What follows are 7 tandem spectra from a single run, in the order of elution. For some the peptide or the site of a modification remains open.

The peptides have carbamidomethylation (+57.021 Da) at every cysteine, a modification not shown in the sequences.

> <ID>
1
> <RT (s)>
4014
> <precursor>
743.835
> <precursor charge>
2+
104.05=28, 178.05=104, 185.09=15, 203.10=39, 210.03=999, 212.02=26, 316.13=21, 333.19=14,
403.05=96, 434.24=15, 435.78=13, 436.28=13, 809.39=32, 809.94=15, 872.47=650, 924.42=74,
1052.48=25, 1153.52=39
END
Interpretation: TTMTQN(deam)NNFTTGR
Match probability: 85%
Modified residues: deamidation on N6; Explained intensity: 14%; Bond coverage: 7 of 12
Labelled peaks: 104.05: imm M | 185.09: b2-H2O | 203.10: b2 | 316.13: b3-H2O | 333.19: y3 | 434.24: y4 | 809.39: y7 | 924.42: y8 | 1052.48: y9 | 1153.52: y10

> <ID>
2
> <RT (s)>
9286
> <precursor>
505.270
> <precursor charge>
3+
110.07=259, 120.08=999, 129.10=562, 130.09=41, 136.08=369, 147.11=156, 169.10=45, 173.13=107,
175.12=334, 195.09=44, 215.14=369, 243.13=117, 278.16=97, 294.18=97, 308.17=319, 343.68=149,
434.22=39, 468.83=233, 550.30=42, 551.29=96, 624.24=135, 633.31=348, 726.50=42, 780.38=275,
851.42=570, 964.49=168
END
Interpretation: IEIGHIAFGAAMQR
Match probability: 75%
Also possible: IEIGHIAFAGAMQR, probability 25%
More than one sequence is compatible with the scan.
Labelled peaks (best match): 110.07: imm H | 120.08: imm F | 175.12: y1 | 195.09: internal GH | 215.14: a2 | 243.13: b2 | 308.17: internal IGH | 434.22: y3 | 550.30: b5 | 551.29: y10++ | 633.31: y6 | 780.38: y7 | 851.42: y8 | 964.49: y9

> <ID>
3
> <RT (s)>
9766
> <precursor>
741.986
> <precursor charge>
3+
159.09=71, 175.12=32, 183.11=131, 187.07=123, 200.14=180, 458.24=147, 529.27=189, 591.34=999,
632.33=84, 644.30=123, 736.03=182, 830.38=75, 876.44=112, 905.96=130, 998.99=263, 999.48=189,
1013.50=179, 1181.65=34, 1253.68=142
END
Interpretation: AAQDTLNEDFAGCWDAPGER picked at isotope +1
Match probability: 90%
Modified residues: only the fixed ones; Explained intensity: 19%; Bond coverage: 5 of 19
Labelled peaks: 159.09: imm W | 175.12: y1 | 458.24: y4 | 529.27: y5 | 644.30: y6 | 830.38: y7

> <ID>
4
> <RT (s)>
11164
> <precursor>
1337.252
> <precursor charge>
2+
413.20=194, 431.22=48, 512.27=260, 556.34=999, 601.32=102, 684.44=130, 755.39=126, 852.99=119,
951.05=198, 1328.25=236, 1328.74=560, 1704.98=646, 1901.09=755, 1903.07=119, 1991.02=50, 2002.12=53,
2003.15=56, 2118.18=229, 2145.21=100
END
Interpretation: DTLTVAATPVPHAEILNFVKPQLAK
Match probability: 90%
Modified residues: none; Explained intensity: 93%; Bond coverage: 7 of 24; Specificity: one end was not made by the enzyme
Labelled peaks: 413.20: b4-H2O | 431.22: b4 | 512.27: b5-H2O | 556.34: y5 | 601.32: b6 | 684.44: y6 | 755.39: b8-H2O | 852.99: y15++ | 951.05: y17++ | 1328.25: p-H2O++ | 1328.74: p-NH3++ | 1704.98: y15 | 1901.09: y17 | 2002.12: y18 | 2118.18: b20

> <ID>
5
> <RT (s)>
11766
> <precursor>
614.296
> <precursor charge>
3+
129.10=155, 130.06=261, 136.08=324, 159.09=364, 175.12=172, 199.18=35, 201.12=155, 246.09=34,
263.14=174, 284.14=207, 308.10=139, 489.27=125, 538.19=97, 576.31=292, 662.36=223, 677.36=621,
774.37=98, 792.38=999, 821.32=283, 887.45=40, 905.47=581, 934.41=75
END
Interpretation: FCETPWLLDTSNSLR picked at isotope +2
Match probability: 98%
Modified residues: only the fixed ones; Explained intensity: 78%; Bond coverage: 9 of 14
Labelled peaks: 159.09: imm W | 175.12: y1 | 201.12: internal SL | 284.14: internal PW | 308.10: b2 | 489.27: y4 | 538.19: b4 | 576.31: y5 | 677.36: y6 | 774.37: y7-H2O | 792.38: y7 | 821.32: b6 | 887.45: y8-H2O | 905.47: y8 | 934.41: b7

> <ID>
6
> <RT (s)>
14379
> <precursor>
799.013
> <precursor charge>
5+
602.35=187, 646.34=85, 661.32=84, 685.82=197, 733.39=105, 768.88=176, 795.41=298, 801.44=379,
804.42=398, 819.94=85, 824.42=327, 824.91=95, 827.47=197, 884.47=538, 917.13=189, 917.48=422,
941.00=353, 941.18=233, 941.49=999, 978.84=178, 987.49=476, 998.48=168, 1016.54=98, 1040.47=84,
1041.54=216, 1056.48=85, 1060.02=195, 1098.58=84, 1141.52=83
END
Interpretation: MINKESLTHHISQQFNAELEEVRSHLLAMGGLVEK picked at isotope +2
Match probability: 35%
Also possible: M(ox)INKDSLTHHISQQFNAELEEVRSHLLAMGGLVEK, probability 15%
More than one sequence is compatible with the scan.
Labelled peaks (best match): 602.35: y6 | 733.39: y7 | 804.42: y8 | 819.94: y15++ | 824.42: b14++ | 884.47: y16++ | 917.48: b8 | 941.00: y17++

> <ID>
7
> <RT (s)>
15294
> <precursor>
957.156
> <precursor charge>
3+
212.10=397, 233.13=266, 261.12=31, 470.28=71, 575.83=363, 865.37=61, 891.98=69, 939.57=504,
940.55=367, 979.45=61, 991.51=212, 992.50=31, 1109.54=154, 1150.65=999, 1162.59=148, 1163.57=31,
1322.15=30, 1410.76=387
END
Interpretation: IM(ox)AGFGCQLLAYDPYPNPELLALGAR picked at isotope +3
Match probability: 60%
Labelled peaks: 212.10: internal PN | 233.13: a2 | 261.12: b2 | 470.28: y9++ | 575.83: y11++ | 939.57: y9 | 1150.65: y11 | 1410.76: y13

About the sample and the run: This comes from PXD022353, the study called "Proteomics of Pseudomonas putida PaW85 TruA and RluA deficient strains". The sample material stems from Pseudomonas putida KT2440. The peptides come from proteins digested with trypsin. The instrument in this experiment was LTQ Orbitrap XL.